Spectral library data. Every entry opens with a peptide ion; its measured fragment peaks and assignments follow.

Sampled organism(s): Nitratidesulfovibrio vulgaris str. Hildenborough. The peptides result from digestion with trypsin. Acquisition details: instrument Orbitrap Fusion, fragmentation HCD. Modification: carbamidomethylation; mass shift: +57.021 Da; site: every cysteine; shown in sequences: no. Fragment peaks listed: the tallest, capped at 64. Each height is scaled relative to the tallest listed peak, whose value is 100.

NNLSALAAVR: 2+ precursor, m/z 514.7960
104.765[3]
115.087[5]
120.081[12]
129.103[15]
130.081[4]
130.086[4]
136.076[20]
137.850[3]
141.103[4]
143.118[11]
147.114[4]
147.863[5]
147.868[6]
147.873[16]
147.878[29]
147.883[5]
147.888[11]
155.642[3]
173.476[10]
175.119[16] "y1"
178.054[14]
184.072[5]
199.181[4]
200.140[4] "int NL-28"
201.099[5] "a2"
201.124[21] "int LS"
203.306[4]
210.026[6]
212.067[17] "b2-17"
218.151[6]
218.633[4]
218.645[4]
228.135[3] "int NL"
229.094[40] "b2"
229.119[5]
233.166[4]
237.124[15]
240.135[3]
246.157[3]
275.172[5]
276.607[4]
316.115[3]
325.153[4] "b3-17"
335.152[4]
342.179[11] "b3"
345.224[4] "y3"
361.346[3]
383.154[4]
416.263[22] "y4"
428.288[6]
456.259[4]
485.311[11]
499.327[5]
529.350[21] "y5"
561.249[10]
600.386[33] "y6"
648.278[5]
687.418[100] "y7"
744.000[3]
764.355[12]
769.395[11]
800.501[34] "y8"
911.991[3]
924.536[3]
P(correct): 99%